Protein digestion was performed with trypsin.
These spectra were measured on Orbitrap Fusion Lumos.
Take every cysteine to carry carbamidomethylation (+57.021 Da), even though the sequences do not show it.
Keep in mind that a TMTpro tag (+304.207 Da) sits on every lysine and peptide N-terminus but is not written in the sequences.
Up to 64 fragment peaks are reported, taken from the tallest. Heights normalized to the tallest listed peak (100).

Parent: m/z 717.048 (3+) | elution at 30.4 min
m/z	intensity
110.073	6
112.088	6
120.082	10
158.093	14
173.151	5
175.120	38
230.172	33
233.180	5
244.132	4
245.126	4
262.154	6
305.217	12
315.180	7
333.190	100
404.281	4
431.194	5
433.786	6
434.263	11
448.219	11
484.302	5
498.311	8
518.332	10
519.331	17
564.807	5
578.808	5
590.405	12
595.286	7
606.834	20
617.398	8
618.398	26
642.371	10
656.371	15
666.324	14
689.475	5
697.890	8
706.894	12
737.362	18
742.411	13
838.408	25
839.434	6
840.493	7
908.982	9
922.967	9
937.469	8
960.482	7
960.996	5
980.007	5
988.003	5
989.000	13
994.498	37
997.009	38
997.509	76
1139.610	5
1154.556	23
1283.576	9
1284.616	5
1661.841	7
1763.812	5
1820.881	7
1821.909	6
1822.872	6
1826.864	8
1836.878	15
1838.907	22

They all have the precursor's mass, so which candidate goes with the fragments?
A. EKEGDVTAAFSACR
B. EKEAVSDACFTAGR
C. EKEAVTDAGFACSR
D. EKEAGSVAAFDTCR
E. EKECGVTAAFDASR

EKECGVTAAFDASR, labeled E.

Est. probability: 0.99
Fragment annotation:
| m/z | ion |
|---|---|
| 112.09 | imm(R-NH3) |
| 120.08 | imm(F) |
| 158.09 | y(1)-NH3 |
| 175.12 | y(1) |
| 244.13 | internal-TAA |
| 245.13 | y(2)-NH3 |
| 262.15 | y(2) |
| 305.22 | cleaved tag |
| 315.18 | y(3)-H2O |
| 333.19 | y(3) |
| 431.19 | y(4)-NH3 |
| 433.79 | b(2)²⁺ |
| 434.26 | b(1) |
| 448.22 | y(4) |
| 498.31 | b(3)²⁺ |
| 595.29 | y(5) |
| 606.83 | b(5)²⁺ |
| 656.37 | b(6)²⁺ |
| 666.32 | y(6) |
| 697.89 | b(7)-H2O²⁺ |
| 706.89 | b(7)²⁺ |
| 737.36 | y(7) |
| 742.41 | b(8)²⁺ |
| 838.41 | y(8) |
| 908.98 | b(11)²⁺ |
| 937.47 | y(9) |
| 988.00 | b(13)²⁺ |
| 994.50 | y(10) |
| 1283.58 | y(12) |